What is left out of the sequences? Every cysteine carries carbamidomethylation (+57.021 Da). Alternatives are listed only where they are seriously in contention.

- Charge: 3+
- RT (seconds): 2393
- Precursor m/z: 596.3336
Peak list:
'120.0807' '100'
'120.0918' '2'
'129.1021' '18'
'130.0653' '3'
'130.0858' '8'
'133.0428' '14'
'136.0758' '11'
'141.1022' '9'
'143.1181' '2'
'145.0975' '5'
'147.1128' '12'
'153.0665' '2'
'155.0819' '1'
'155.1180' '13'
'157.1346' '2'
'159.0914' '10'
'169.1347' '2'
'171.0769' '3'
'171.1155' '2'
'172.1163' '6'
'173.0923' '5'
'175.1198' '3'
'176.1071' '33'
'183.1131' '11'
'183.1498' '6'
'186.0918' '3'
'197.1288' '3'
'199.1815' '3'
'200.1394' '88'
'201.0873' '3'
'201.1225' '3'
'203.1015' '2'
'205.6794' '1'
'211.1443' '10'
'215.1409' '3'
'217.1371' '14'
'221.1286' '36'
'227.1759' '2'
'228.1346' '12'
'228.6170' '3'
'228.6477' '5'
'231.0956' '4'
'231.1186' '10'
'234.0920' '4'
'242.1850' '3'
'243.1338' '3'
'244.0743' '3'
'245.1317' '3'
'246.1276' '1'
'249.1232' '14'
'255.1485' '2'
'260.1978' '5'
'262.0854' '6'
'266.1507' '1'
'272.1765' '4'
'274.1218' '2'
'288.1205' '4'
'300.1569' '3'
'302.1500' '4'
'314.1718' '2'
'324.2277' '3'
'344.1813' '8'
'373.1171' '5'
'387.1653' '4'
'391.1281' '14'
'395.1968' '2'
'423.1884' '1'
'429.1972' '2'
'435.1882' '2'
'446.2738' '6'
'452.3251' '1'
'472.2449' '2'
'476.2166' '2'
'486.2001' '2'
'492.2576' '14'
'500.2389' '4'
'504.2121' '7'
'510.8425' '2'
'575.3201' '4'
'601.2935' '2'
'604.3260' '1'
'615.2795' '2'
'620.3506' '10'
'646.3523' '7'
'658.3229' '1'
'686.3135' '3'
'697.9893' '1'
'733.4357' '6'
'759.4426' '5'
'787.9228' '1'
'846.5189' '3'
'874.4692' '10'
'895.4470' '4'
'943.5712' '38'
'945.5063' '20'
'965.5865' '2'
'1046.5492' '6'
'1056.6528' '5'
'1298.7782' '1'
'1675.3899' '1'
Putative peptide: NICTELLPLIKPYGR
Confidence: high, 99%
Formula: C81H135N21O22S
Theoretical neutral mass: 1785.9811 Da
Error: -1.2 ppm
Share of listed intensity explained: 32%
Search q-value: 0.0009
Residues the ladder does not order: N1-I2, C3-T4, E5-L6, Y13-G14
Annotated peaks: 133.0428 -> imm(C(cam)), 136.0758 -> imm(Y), 175.1198 -> y1, 200.1394 -> a2, 228.1346 -> b2, 324.2277 -> int(LLP), 344.1813 -> int(TEL), 373.1171 -> int(CTE-18), 391.1281 -> int(CTE), 395.1968 -> y3, 452.3251 -> int(PLIK), 492.2576 -> y4, 504.2121 -> int(ICTE), 620.3506 -> y5, 733.4357 -> y6, 846.5189 -> y7, 943.5712 -> y8, 1056.6528 -> y9, 1298.7782 -> y11

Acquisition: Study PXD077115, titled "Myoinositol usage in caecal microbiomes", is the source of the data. Sample organism: Gallus gallus. The protease used was trypsin. Note that the data were acquired on Q Exactive HF with HCD fragmentation.